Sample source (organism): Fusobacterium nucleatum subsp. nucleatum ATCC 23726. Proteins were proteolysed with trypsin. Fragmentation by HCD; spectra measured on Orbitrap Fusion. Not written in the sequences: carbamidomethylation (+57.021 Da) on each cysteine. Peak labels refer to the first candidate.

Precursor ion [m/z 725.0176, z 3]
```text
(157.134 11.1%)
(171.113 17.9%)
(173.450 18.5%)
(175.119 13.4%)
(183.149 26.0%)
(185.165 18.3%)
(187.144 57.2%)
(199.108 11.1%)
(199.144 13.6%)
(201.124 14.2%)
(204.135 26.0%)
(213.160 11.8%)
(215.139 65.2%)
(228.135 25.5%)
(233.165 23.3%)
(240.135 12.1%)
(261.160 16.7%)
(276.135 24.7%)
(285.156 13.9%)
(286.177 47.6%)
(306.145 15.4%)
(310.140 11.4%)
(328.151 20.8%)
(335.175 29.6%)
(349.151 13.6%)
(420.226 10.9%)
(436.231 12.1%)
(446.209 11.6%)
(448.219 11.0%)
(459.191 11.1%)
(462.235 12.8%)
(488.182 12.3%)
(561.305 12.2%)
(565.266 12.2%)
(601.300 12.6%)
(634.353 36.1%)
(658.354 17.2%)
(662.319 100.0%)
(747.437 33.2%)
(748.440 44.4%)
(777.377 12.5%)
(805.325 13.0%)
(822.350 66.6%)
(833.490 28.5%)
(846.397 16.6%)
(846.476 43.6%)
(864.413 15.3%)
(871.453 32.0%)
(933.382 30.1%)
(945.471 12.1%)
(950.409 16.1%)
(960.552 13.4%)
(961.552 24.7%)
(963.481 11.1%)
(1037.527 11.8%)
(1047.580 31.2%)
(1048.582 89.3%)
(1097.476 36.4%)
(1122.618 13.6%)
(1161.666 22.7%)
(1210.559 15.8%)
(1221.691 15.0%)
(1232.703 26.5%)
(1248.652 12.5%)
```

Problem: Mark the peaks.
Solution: 204.14 [y_2 +GK]; 335.18 [y_3 +M]; 565.27 [y_5 +TE]; 662.32 [y_6 +P]; 822.35 [y_7 +C]; 950.41 [y_8 +Q]; 1097.48 [y_9 +F]; 1210.56 [y_10 +I]; 228.14 [b_2 +VQ]; 285.16 [b_3 +G]; 448.22 [b_4 +Y]; 561.31 [b_5 +L]; 777.38 [b_7 +TD]; 864.41 [b_8 +S]; 963.48 [b_9 +V]; 446.21 [y_4-H2O]; 805.33 [y_7-NH3]; 933.38 [y_8-NH3]; 846.40 [b_8-H2O]; 945.47 [b_9-H2O]; 420.23 [a_4]; 310.14 [int(PTE-H2O)]; 328.15 [int(PTE)]; 349.15 [int(QGY)]; 459.19 [int(PTEM)]; 462.24 [int(QGYL)]; 488.18 [int(CPTE)]

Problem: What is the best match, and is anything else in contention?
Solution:
  VQGYLTDSVIFQCPTEMGK: very high, 99%

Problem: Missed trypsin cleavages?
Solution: It has none.

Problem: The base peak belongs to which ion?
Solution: The ion y_6 accounts for m/z 662.319: the last 6 residues (PTEMGK), charge 1+.

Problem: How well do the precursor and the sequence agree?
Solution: Since the calculated m/z is 725.0150, the error works out to +3.6 ppm.